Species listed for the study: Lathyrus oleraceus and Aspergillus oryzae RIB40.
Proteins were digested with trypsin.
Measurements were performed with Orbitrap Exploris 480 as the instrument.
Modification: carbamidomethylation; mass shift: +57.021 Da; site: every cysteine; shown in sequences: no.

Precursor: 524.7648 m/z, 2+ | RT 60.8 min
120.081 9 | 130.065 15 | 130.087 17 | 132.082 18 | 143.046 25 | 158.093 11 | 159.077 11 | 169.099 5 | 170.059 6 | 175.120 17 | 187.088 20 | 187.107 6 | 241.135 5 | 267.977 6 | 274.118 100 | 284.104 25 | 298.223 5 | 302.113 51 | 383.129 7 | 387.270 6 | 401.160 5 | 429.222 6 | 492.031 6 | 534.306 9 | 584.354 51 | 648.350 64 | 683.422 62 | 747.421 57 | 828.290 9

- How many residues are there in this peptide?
  Length: 8 residues.

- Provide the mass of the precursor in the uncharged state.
  1047.515 Da, the result of (m/z minus 1.00728) times 2.

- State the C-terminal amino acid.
  R, arginine.

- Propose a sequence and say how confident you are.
  DWVNM[+15.9949]LVR 0.99

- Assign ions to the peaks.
  175.12 = y1 +R | 387.27 = y3 +LV | 534.31 = y4 +M[+15.9949] | 648.35 = y5 +N | 747.42 = y6 +V | 302.11 = b2 +DW | 158.09 = y1-NH3 | 584.35 = y5-CH4SO | 683.42 = y6-CH4SO | 284.10 = b2-H2O | 274.12 = a2

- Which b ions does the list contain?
  b2.

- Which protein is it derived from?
  glucan endo-1,3-beta-D-glucosidase (AO090003000923, Q2UK76, Aspergillus oryzae), residues 501 to 508.

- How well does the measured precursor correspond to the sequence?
  Computed m/z 524.7659, giving -2.0 ppm error.